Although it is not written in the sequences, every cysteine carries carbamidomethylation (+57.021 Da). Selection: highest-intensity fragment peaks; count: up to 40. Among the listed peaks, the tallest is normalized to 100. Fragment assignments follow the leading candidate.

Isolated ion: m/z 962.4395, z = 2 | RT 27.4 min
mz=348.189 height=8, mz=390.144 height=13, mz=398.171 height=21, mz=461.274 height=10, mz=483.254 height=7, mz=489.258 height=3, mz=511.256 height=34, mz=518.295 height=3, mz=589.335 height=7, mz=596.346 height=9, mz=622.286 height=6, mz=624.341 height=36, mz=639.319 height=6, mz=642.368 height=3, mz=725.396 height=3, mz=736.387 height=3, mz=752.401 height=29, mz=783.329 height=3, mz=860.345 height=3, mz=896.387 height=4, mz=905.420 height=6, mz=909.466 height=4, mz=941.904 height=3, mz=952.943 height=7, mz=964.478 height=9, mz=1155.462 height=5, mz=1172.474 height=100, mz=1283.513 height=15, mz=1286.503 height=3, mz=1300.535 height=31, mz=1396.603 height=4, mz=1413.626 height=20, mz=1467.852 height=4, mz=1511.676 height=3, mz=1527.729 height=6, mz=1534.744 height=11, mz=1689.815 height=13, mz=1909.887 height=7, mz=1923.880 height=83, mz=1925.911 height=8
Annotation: y3 (390.14) | b3 (398.17) | int. AYLL (461.27) | b4 (511.26) | int. YLLQ (518.30) | a5 (596.35) | b5 (624.34) | b6 (752.40) | y7 (860.35) | y10-NH3 (1155.46) | y10 (1172.47) | y11-NH3 (1283.51) | y11 (1300.54) | y12-NH3 (1396.60) | y12 (1413.63) | b13 (1534.74) | prec (1923.88)
Candidate peptides:
* YAYLLQPSQFHGEPCN 90%
Chemical formula: C87H122N22O26S
Bond coverage: 6 of 15
Protein: Complement component C8 beta chain (C8B, P07358)
Order taken from the database: Y1-Y3, P7-Q9, F10-E13, P14-N16

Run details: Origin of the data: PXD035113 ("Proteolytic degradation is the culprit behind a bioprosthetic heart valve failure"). Species: Homo sapiens. The study asks which factors drive structural valve deterioration of bioprosthetic heart valves fixed with ethylene glycol diglycidyl ether (EGDE) instead of glutaraldehyde. Proteomes of EGDE-treated bioprosthetic valves explanted because of structural valve deterioration were compared with native aortic valves excised for calcific aortic valve disease. Proteolysis was carried out with trypsin. What were the spectra measured on? maXis.